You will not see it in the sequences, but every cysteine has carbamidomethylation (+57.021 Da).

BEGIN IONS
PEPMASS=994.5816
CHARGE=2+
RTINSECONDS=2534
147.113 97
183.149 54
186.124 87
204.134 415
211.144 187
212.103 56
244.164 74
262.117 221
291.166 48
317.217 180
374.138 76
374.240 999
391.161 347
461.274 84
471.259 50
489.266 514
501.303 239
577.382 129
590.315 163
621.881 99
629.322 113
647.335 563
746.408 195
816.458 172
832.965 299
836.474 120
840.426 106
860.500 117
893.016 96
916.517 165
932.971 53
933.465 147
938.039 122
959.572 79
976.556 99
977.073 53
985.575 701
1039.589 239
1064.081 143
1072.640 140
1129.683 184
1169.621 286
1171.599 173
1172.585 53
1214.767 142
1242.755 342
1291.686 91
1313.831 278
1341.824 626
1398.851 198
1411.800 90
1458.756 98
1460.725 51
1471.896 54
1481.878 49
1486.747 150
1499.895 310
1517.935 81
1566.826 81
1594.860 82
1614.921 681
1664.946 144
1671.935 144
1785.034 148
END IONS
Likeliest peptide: LPIPRPGEVLGLVGTN[+0.9840]GIGK - very high
Mods: deamidation on N16 | Formula: C90H154N24O26 | Intensity explained: 72% | Source protein: ATP-binding cassette sub-family E member 1 (ABCE1, P61221) | Taxon: Homo sapiens | Precursor neutral mass: 1987.149 Da | Order taken from the database: P4-R5, P6-E8
Interpreted peaks:
y1: 147.11
a2: 183.15
y2-H2O: 186.12
y2: 204.13
b2: 211.14
y3: 317.22
y4: 374.24
y5: 489.27
b5: 577.38
y6: 590.32
b12++: 621.88
y7-H2O: 629.32
y7: 647.34
y8: 746.41
y17++: 832.97
b17++: 836.47
b8: 860.50
b18++: 893.02
y10: 916.52
y19++: 938.04
b9: 959.57
prec-H2O++: 985.58
b10: 1072.64
b11: 1129.68
a12: 1214.77
b12: 1242.76
a13: 1313.83
b13: 1341.82
b14: 1398.85
a15: 1471.90
b15-H2O: 1481.88
b15: 1499.90
b16: 1614.92
y17: 1664.95
b17: 1671.94
b18: 1785.03

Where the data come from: Sampled organism(s): Homo sapiens. Sample details: run type: fraction series; strain: MHCC97H; material: cells; health: hepatocellular carcinoma; method: Q Exactive, data-dependent LC-MS/MS; fraction: fraction 18. Peptide fragmentation: HCD.